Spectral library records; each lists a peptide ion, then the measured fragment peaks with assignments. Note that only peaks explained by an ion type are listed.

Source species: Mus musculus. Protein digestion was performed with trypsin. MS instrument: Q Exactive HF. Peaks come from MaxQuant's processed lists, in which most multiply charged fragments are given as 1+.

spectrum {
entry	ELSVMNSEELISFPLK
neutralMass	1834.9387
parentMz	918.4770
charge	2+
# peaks
1407.715 : 100 y12
357.249 : 71 y3
1276.673 : 69 y11
591.351 : 44 y5
312.155 : 42 b3-H2O
411.224 : 40 b4-H2O
215.139 : 36 a2
504.318 : 23 y4
1162.636 : 19 y10
243.134 : 16 b2
704.433 : 11 y6
946.560 : 11 y8
817.522 : 8 y7
330.164 : 7 b3
1075.605 : 6 y9
225.123 : 5 b2-H2O
183.149 : 5 int(PL-CO)
211.144 : 4 int(PL)
187.108 : 4 int(SV)
159.113 : 4 int(SV-CO)
}
P(correct): 99%

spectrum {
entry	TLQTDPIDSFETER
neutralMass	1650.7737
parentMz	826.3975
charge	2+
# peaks
1093.516 : 100 y9
1309.592 : 26 y11
187.144 : 25 a2
1208.545 : 20 y10
883.381 : 18 y7
1419.639 : 14 y12-H2O
768.351 : 13 y6
215.139 : 12 b2
345.140 : 8 int(QTD)
327.130 : 8 int(QTD-H2O)
343.198 : 8 b3
175.119 : 7 y1
197.128 : 6 b2-H2O
559.274 : 5 b5
230.114 : 5 int(QT)
326.171 : 4 b3-NH3
405.209 : 4 y3
}
P(correct): 99%

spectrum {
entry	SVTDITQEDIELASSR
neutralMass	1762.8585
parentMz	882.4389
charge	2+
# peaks
1248.608 : 100 y11
1147.562 : 35 y10
1019.501 : 31 y9
403.182 : 27 b4
187.108 : 22 b2
159.113 : 21 a2
890.458 : 19 y8
662.348 : 15 y6
775.434 : 13 y7
349.183 : 11 y3
385.172 : 11 b4-H2O
1361.693 : 11 y12
533.303 : 11 y5
420.220 : 10 y4
330.166 : 9 int(TDI)
498.256 : 8 b5-H2O
1476.711 : 6 y13
488.272 : 6 a5
201.123 : 5 int(VT)
175.119 : 5 y1
1130.540 : 5 y10-NH3
217.082 : 5 int(TD)
516.268 : 4 b5
288.155 : 3 b3
1577.755 : 3 y14
262.151 : 3 y2
}
P(correct): 99%